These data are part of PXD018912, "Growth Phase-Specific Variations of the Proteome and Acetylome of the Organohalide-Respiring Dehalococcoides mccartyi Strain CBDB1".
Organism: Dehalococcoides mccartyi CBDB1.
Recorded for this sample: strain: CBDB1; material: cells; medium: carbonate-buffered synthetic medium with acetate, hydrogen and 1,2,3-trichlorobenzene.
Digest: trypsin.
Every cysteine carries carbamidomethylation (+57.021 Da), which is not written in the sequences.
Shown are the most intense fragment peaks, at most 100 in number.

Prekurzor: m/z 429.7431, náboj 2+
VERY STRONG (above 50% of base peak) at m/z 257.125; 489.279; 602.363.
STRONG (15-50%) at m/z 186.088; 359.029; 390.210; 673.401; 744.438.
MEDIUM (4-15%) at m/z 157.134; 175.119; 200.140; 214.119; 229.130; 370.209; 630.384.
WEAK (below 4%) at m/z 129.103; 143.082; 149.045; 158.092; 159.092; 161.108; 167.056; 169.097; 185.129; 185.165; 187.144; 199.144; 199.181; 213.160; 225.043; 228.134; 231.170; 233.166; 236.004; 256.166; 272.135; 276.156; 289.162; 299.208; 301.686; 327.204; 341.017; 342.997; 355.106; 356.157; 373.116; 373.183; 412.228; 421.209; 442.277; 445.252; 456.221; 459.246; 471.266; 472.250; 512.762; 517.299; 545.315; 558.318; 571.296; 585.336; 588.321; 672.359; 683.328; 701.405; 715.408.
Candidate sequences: {"(carb)-AAAIVTNR": "90%"}
Theoretical neutral mass: 857.4719 Da
Error: -0.3 ppm
Explained intensity: 78%
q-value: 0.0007
Source protein: Phosphoenolpyruvate synthase (ppsA, A0A916KM13)
Location: 392-399
Stretches of unproven order: none
Ion assignments: y1 (175.12), y2 (289.16), y3 (390.21), y4 (489.28), y5 (602.36), y5++ (301.69), y6 (673.40), y7 (744.44), b2 (186.09), b3 (257.13), b4 (370.21), y2-NH3 (272.14), y3-NH3 (373.18), y4-H2O (471.27), y4-NH3 (472.25), y5-NH3 (585.34), a2 (158.09), a3 (229.13), internal AA (143.08), internal AI-CO (157.13), internal AI (185.13), internal IV-CO (185.17), internal IV (213.16), internal AAI (256.17)